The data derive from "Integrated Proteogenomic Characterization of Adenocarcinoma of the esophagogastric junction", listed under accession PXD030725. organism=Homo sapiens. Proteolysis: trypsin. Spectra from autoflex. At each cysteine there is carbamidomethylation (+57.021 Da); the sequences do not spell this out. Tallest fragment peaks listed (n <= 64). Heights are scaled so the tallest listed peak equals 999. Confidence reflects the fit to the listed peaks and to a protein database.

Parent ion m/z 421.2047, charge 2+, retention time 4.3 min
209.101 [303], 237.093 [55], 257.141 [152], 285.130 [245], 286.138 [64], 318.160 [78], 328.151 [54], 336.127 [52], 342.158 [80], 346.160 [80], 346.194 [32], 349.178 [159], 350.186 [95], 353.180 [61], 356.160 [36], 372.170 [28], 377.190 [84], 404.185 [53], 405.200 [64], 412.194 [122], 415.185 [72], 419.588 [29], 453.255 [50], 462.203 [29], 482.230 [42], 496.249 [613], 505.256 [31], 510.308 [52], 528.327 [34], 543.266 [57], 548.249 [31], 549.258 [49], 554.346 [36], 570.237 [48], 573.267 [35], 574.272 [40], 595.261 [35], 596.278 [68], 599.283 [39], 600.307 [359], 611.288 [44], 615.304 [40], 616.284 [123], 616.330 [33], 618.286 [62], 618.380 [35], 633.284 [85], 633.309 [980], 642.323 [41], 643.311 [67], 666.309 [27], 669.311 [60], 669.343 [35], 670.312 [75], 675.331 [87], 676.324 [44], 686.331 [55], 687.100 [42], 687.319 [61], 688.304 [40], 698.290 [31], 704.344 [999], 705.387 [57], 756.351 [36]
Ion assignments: 209.101 b2; 328.151 b3-H2O; 346.160 b3; 349.178 y3; 412.194 parent-H2O^2; 496.249 y4; 615.304 y5-H2O; 616.284 y5-NH3; 633.309 y5; 686.331 y6-H2O; 687.319 y6-NH3; 704.344 y6
Assignment: HAHFSSR
Confidence in the match: 95%
Other candidates: n/a
Calculated mass: 840.3991 Da
Precursor error: -5.0 ppm
Bond coverage: 4 of 6
Taxon: Homo sapiens
Measured neutral mass: 840.395 Da
Order not fixed by the main ion series: S5-R7